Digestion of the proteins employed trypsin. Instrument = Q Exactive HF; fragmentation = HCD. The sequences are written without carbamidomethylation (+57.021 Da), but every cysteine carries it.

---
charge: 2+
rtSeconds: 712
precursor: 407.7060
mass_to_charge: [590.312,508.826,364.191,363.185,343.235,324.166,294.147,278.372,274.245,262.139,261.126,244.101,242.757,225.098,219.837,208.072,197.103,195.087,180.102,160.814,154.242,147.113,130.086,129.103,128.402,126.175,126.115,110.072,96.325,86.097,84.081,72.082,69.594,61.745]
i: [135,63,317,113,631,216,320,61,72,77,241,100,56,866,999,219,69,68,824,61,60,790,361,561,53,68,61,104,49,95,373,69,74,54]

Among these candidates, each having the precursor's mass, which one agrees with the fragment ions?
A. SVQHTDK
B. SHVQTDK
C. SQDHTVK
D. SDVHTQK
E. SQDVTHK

B: SHVQTDK. Matches among the b and y ions: 4 for A, 7 for B, 2 for C, 2 for D and 2 for E.

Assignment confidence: 0.99
Assignments: 72.082 -> imm(V), 84.081 -> imm(K-NH3), 110.072 -> imm(H), 129.103 -> y1-H2O, 130.086 -> y1-NH3, 147.113 -> y1, 197.103 -> a2, 225.098 -> b2, 262.139 -> y2, 324.166 -> b3, 363.185 -> y3, 364.191 -> y6 2+, 590.312 -> y5